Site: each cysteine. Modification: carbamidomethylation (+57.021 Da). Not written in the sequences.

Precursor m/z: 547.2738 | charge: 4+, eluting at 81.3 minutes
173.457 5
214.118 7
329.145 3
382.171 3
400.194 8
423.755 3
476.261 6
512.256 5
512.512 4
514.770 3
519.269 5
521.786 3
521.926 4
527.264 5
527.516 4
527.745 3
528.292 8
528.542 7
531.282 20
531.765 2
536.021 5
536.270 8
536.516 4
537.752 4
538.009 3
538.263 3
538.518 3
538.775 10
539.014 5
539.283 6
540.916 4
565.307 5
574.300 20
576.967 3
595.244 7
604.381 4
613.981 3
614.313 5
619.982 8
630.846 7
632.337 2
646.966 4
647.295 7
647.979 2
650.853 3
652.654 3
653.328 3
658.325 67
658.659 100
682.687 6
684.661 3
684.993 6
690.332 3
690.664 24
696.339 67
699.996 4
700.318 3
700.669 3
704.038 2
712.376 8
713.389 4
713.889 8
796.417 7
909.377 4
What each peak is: y17+++ isotope (658.659); y18+++ (696.339); y17+++ (658.325); y10++ (574.300); y14+++ (531.282); y12++ (712.376); y16+++ (619.982); y11++ (630.846); y14++ (796.417); b5 (595.244); b2 (214.118); b8-NH3 (909.377); y5 (604.381); y15+++ (576.967); b3 (329.145); b7++ (382.171); y7++ (423.755)
Matches:
#1 VNDEHPAYLAS[+27.9949]DEITTVRK, very likely
Modified residues: formylation on S11
Elemental formula: C94H148N26O34
Theoretical neutral mass: 2185.0651 Da
Bond coverage: 10 of 18
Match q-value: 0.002
Neutral mass: 2185.066 Da

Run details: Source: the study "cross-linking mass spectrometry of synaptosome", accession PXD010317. Source organism: Mus musculus. Conditions of this sample: run type: fraction series; strain: C57BL/6; material: hippocampus; extract: synaptosome fraction; treatment: DSSO cross-linking; fraction: SCX fraction 17. Proteolytic enzyme: trypsin. MS2 spectra: CID, acquired on LTQ Orbitrap Elite.